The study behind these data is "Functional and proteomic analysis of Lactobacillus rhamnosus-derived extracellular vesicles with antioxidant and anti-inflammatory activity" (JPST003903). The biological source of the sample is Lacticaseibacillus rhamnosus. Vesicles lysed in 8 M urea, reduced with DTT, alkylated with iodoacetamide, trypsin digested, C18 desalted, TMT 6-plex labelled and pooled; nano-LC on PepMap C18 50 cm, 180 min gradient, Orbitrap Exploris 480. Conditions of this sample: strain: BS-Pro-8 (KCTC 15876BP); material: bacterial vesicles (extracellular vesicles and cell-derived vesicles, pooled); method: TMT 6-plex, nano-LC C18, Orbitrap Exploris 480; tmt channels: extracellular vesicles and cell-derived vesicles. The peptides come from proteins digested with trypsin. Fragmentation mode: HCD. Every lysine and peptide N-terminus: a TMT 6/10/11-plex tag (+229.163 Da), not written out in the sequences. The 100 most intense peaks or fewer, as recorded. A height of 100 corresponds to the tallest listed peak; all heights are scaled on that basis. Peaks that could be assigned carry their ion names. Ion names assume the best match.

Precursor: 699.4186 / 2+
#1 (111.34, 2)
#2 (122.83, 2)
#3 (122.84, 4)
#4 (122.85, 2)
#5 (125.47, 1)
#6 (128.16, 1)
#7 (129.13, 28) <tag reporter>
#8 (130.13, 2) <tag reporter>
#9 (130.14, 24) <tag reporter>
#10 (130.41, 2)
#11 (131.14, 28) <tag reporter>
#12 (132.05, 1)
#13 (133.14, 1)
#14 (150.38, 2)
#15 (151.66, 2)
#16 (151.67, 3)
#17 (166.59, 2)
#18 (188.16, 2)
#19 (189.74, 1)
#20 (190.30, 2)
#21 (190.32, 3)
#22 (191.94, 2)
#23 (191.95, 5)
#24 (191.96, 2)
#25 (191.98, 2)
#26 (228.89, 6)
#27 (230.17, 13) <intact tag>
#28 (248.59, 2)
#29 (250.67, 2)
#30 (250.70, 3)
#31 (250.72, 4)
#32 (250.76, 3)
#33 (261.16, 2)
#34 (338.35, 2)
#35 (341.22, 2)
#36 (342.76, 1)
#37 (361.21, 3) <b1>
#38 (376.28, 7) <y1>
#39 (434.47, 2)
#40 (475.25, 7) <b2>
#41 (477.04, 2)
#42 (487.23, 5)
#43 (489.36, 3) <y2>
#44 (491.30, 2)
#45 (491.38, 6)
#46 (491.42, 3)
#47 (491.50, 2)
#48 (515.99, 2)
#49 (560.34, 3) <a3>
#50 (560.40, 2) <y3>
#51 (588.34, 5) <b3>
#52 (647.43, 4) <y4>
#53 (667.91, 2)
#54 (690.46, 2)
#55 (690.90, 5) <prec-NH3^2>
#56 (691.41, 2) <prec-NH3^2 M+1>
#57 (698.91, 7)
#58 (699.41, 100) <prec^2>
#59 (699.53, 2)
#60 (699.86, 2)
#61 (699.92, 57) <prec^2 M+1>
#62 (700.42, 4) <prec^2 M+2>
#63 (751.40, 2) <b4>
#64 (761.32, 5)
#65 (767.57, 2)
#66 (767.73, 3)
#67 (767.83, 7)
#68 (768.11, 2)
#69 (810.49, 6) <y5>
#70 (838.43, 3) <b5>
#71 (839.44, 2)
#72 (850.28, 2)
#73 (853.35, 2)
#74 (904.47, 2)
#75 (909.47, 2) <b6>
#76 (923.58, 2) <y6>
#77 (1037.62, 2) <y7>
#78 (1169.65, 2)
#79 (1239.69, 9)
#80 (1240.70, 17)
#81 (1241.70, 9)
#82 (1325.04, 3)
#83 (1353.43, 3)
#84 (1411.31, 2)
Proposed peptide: MNIYSALK (confident)
Modifications: only the fixed ones
Molecular formula: C58[13C]8H110N12[15N]2O16S
Matched intensity: 64%
Backbone bonds with an ion: 7 of 7
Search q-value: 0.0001
Species: Lacticaseibacillus rhamnosus